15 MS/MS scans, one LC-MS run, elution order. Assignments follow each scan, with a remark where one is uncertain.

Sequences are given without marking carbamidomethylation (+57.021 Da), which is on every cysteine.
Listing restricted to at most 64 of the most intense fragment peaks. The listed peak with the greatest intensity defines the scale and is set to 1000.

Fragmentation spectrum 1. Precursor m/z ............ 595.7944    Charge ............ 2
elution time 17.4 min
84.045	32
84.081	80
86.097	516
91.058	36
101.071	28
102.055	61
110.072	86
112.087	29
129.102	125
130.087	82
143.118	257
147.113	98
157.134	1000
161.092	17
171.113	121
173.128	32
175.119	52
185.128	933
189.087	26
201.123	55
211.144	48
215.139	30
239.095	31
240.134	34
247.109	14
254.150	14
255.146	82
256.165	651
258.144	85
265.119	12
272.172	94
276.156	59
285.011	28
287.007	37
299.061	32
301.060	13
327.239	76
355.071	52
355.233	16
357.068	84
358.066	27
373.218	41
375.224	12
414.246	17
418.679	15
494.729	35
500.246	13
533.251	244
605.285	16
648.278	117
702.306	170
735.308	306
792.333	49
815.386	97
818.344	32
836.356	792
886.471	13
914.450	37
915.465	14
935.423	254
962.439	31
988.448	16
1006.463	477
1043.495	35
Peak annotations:
175.119: y1 +R
272.172: y2 +P
373.218: y3 +T
533.251: y4 +C
648.278: y5 +D
735.308: y6 +S
836.356: y7 +T
418.679: y7++
935.423: y8 +V
1006.463: y9 +A
185.128: b2 +AI
256.165: b3 +A
355.233: b4 +V
255.146: y2-NH3
818.344: y7-H2O
988.448: y9-H2O
494.729: y9-H2O++
157.134: a2
327.239: a4
143.118: internal AV-CO
161.092: internal TS-CO
171.113: internal AV
173.128: internal VT-CO
189.087: internal TS
201.123: internal VT
86.097: Imm-L/I
112.087: Imm-R-NH3
Suggested sequence: AIAVTSDCTPR, 99%
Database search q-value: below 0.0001 | Source protein: Phosphoribosylformylglycinamidine synthase subunit PurL (purL, Q9A5F0)

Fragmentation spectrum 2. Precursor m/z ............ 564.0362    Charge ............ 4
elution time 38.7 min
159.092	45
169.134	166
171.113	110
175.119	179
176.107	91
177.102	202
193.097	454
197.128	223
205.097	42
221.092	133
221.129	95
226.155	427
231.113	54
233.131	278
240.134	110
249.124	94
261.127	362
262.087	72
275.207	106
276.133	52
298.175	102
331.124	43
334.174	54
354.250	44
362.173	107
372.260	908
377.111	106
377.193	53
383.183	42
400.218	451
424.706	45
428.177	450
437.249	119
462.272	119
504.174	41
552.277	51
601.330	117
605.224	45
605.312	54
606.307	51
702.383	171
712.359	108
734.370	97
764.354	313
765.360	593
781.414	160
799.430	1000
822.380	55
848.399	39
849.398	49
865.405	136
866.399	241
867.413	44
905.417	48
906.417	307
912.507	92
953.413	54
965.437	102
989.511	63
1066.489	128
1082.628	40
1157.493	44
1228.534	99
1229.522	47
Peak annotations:
275.207: y2 +KK
372.260: y3 +P
601.330: y5 +ND
702.383: y6 +T
799.430: y7 +P
400.218: y7++
912.507: y8 +L
1082.628: y10 +GL
989.511: y17++
276.133: b3 +AGF
1228.534: b11
354.250: y3-H2O
781.414: y7-H2O
331.124: internal TND
334.174: internal YGL
377.111: internal TCD
428.177: internal PTND
462.272: internal KYGL
504.174: internal CDVE
Suggested sequence: AGFTCDVEKYGLLPTNDPKK, 90%
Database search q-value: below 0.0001 | Source protein: Uncharacterized protein (CCNA_00398, A0A0H3C6R0)

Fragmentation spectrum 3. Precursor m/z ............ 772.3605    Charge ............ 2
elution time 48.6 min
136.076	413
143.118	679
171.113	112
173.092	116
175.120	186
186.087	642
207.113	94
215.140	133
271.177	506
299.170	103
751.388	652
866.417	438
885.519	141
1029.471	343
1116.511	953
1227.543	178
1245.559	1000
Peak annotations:
175.120: y1 +R
751.388: y6
866.417: y7 +D
1029.471: y8 +Y
1116.511: y9 +S
1245.559: y10 +E
186.087: b3 +GAG
299.170: b4 +I
1227.543: y10-H2O
271.177: a4
143.118: internal GI-CO
171.113: internal GI
136.076: Imm-Y
Suggested sequence: GAGIESYDGYGLWR, 99%
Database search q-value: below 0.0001 | Source protein: Lipoprotein (CCNA_03167, A0A0H3CCJ3)

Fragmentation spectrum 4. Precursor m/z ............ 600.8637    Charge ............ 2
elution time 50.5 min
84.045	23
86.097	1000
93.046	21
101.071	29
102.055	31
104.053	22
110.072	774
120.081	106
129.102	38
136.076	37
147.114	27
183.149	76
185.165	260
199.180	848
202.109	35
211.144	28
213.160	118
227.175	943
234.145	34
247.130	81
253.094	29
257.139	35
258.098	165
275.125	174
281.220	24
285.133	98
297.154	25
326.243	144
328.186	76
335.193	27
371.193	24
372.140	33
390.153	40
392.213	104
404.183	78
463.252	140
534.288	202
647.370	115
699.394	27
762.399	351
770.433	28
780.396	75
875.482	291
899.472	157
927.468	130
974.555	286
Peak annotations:
147.114: y1 +K
234.145: y2 +S
335.193: y3 +T
392.213: y4 +G
463.252: y5 +A
534.288: y6 +A
647.370: y7 +I
762.399: y8 +D
875.482: y9 +I
974.555: y10 +V
227.175: b2 +LL
326.243: b3 +V
129.102: y1-H2O
199.180: a2
185.165: internal LV-CO
213.160: internal LV
328.186: internal VID
371.193: internal DIAA
86.097: Imm-L/I
Suggested sequence: LLVIDIAAGTSK, 99%
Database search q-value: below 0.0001 | Source protein: Acylamino-acid-releasing enzyme (CCNA_03355, A0A0H3CC42)

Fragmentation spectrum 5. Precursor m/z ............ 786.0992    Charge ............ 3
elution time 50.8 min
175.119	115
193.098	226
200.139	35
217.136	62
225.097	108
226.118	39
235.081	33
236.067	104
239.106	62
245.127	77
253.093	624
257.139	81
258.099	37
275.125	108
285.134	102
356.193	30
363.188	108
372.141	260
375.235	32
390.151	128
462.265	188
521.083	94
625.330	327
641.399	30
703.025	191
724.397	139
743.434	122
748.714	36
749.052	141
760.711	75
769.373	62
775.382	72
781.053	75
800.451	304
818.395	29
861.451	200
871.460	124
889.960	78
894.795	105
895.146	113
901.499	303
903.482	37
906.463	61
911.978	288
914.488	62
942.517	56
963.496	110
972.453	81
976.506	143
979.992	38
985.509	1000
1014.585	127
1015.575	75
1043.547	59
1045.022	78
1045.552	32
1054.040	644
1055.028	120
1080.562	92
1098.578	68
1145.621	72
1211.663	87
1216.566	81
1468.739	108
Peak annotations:
363.188: y3 +SEK
743.434: y7
800.451: y8 +G
901.499: y9 +T
1014.585: y10 +L
1145.621: y11 +M
641.399: b7
914.488: b10 +GSE
1098.578: b12 +PS
1211.663: b13 +I
985.509: y20-NH3++
1080.562: b12-H2O
226.118: internal GPA
Suggested sequence: IKGAASIGSEPSIMLTGPALVSEK, 90%
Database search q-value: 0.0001 | Source protein: 3-ketoacyl-CoA thiolase (CCNA_00075, A0A0H3C565)

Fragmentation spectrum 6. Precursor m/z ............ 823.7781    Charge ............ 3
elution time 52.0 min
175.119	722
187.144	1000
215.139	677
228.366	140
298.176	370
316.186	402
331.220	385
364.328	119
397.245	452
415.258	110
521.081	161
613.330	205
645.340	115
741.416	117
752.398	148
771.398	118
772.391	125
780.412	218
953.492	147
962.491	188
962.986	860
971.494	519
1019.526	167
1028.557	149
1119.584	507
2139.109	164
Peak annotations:
175.119: y1 +R
331.220: y2 +R
780.412: y13++
971.494: y17++
752.398: y20+++ +TVL
215.139: b2 +TL
316.186: b3 +T
415.258: b4 +V
2139.109: b20
772.391: y6-H2O
771.398: y13-H2O++
962.491: y17-H2O++
962.986: y17-NH3++
1019.526: y18-NH3++
1119.584: y20-NH3++
298.176: b3-H2O
397.245: b4-H2O
187.144: a2
Suggested sequence: TLTVLPLGDRDIANVTWASDRR, 90%
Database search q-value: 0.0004 | Source protein: Acylamino-acid-releasing enzyme (CCNA_03839, A0A0H3CEH6)

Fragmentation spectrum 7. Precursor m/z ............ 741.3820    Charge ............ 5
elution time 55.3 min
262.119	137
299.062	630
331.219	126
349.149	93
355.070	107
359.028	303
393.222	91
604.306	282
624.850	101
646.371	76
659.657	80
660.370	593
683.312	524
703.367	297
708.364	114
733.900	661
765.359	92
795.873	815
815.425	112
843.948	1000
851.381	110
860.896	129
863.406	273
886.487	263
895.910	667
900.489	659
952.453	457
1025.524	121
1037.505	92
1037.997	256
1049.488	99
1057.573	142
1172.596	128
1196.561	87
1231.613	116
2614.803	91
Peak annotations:
331.219: y2 +RR
765.359: y6
683.312: y12++
795.873: y14++ +PQ
895.910: y16++ +AE
952.453: y17++ +I
1037.505: y19++ +GL
393.222: b11+++
624.850: b12++ +A
660.370: b13++ +A
733.900: b14++ +F
815.425: b15++ +Y
843.948: b16++ +G
900.489: b17++ +L
851.381: y15-H2O++
Suggested sequence: RRPQGANVLQGAAFYGLIAEPQPVMASDGDFDRR, 90%
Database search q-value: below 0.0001 | Source protein: EF-hand domain protein (CCNA_01238, A0A0H3C8Y9)

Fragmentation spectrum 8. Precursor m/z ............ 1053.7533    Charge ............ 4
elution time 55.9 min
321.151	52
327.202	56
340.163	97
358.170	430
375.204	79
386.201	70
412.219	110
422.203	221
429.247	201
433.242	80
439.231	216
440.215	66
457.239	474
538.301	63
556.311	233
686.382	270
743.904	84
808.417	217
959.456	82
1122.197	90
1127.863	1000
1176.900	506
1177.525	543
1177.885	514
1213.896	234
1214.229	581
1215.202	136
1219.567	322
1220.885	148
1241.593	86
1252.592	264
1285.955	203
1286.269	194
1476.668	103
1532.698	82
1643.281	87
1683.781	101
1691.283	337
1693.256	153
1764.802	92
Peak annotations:
433.242: y5
686.382: y14++
743.904: y15++ +D
808.417: y16++ +E
1532.698: y29++
1691.283: y32++ +PGY
1127.863: y32+++
1764.802: y33++ +F
1176.900: y33+++
1219.567: y34+++ +Q
1252.592: y35+++ +V
358.170: b4
457.239: b5 +V
556.311: b6 +V
1241.593: b23++
340.163: b4-H2O
439.231: b5-H2O
440.215: b5-NH3
538.301: b6-H2O
429.247: a5
327.202: internal QVV
375.204: internal VQF
386.201: internal TGQV
Suggested sequence: ATGQVVQFPGYLAVYEEGRDDEGDEDSARLPAITEGASAK, 90%
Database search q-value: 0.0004 | Source protein: DNA topoisomerase 1 (topA, A0A0H3CA12)

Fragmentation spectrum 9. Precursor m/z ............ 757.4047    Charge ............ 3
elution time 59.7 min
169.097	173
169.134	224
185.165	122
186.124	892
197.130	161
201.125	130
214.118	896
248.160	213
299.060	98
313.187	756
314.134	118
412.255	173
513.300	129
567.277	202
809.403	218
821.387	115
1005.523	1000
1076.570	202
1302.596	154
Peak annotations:
248.160: y2 +TK
567.277: y5 +GFD
809.403: y7 +LE
1005.523: y9 +PV
1076.570: y10 +A
214.118: b2 +NV
313.187: b3 +V
412.255: b4 +V
513.300: b5 +T
186.124: a2
169.097: internal AP
169.134: internal PV-CO
197.130: internal PV
201.125: internal VT
314.134: internal PES
Suggested sequence: NVVVTPESPVTAAPVLEGFDTK, 90%
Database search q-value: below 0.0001 | Source protein: ABC transporter ATP-binding protein (CCNA_00188, A0A0H3C4N4)

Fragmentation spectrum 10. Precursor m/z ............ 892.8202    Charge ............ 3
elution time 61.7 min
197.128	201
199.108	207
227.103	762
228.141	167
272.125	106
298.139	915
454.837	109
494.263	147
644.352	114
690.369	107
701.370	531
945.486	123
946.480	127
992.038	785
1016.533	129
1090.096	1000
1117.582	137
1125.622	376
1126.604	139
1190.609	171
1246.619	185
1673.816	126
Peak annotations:
644.352: y7
701.370: y8 +G
945.486: y10 +ML
1016.533: y11 +A
1117.582: y12 +T
1246.619: y13 +E
992.038: y20++
1090.096: y22++ +PV
1125.622: y23++ +A
197.128: internal PV
199.108: internal PE-CO
227.103: internal PE
298.139: internal PEA
494.263: internal PEAPV
Suggested sequence: ISPEAPVPVIAVEKETAMLGGAGNVAR, 90%
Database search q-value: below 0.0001 | Source protein: Bifunctional protein HldE (hldE, Q9A2C5)

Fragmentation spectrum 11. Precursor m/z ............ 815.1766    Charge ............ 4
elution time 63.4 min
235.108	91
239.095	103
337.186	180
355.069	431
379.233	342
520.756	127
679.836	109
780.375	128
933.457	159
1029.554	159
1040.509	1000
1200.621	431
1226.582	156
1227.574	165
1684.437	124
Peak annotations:
780.375: y8
1040.509: y10 +PY
520.756: y10++
1226.582: y11 +W
1029.554: y20++
235.108: b2 +AY
933.457: b8
1200.621: b11 +PVA
379.233: internal APPI
Suggested sequence: AYEELKAQPVAPPIAPGVTVWPYSSFGPTGK, 60%

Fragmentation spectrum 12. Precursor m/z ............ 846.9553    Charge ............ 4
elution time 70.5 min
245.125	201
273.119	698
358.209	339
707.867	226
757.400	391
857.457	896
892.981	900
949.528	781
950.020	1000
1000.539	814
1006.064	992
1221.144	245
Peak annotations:
757.400: y6
707.867: y12++
857.457: y15++ +SIV
892.981: y16++ +A
949.528: y17++ +L
1006.064: y18++ +I
1000.539: y27+++
273.119: b3 +ASN
1221.144: b23-NH3++
245.125: a3
Suggested sequence: ASNLPFSTKEEAVILASIVEKETGLAEERPR, 90%
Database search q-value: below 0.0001 | Source protein: Endolytic murein transglycosylase (mltG, A0A0H3C7B6)

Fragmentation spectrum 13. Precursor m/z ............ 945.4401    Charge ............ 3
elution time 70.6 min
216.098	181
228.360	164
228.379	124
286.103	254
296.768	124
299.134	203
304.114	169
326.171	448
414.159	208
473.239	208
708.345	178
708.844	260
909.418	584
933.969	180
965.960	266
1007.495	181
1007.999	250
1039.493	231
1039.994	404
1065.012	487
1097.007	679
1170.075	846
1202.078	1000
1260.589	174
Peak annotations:
708.345: y11++
909.418: y14++ +ECI
965.960: y15++ +I
1039.493: y16++ +F
1097.007: y17++ +D
1202.078: y19++ +PL
216.098: b3 +GAS
1007.495: y16-CH4SO++
1065.012: y17-CH4SO++
1170.075: y19-CH4SO++
299.134: b4-H2O
414.159: b5-H2O
286.103: internal STD-H2O
304.114: internal STD
326.171: internal DPL
473.239: internal PLDF
708.844: y11++ 13C
1007.999: y16-CH4SO++ 13C
1039.994: y16++ 13C
Suggested sequence: GASTDPLDFIECIPFSETRNYVM(+15.99)R, 90%
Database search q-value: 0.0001 | Source protein: Soluble lytic murein transglycosylase SdpA (sdpA, A0A0H3C7P1)

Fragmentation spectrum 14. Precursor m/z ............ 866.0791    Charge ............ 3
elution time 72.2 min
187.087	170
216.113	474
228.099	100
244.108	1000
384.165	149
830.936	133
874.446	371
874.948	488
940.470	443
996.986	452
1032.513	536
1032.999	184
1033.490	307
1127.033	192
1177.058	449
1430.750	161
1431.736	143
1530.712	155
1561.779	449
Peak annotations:
1430.750: y13
1561.779: y14 +M
830.936: y15++ +V
874.446: y16++ +S
996.986: y18++ +NM
1032.513: y19++ +A
1177.058: y22++ +TGM
244.108: b2 +GW
384.165: b4-H2O
216.113: a2
874.948: y16++ 13C
Suggested sequence: GWTGMANMSVMAEDLSLLRDEAAK, 90%
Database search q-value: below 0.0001 | Source protein: Metal-dependent hydrolase (CCNA_00695, A0A0H3C7L1)

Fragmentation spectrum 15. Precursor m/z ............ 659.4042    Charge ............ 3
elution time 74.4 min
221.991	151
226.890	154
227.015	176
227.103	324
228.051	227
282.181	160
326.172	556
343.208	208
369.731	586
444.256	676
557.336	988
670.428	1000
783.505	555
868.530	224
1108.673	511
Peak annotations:
343.208: y3 +PAR
444.256: y4 +T
557.336: y5 +I
670.428: y6 +L
783.505: y7 +L
1108.673: y10 +PEV
868.530: b8
227.103: internal PE
282.181: internal PLA
326.172: internal PEV
Suggested sequence: MKITPLAIPEVLLITPAR, 90%
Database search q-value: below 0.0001 | Source protein: dTDP-4-dehydrorhamnose 3,5-epimerase (CCNA_03748, A0A0H3CD10)

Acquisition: Species: Caulobacter vibrioides. Conditions of this sample: strain: NA1000 derivative; material: cells; extract: anti-FLAG co-immunoprecipitation after formaldehyde crosslinking. The peptides result from digestion with trypsin. Spectra from Q Exactive Plus, fragmentation method HCD.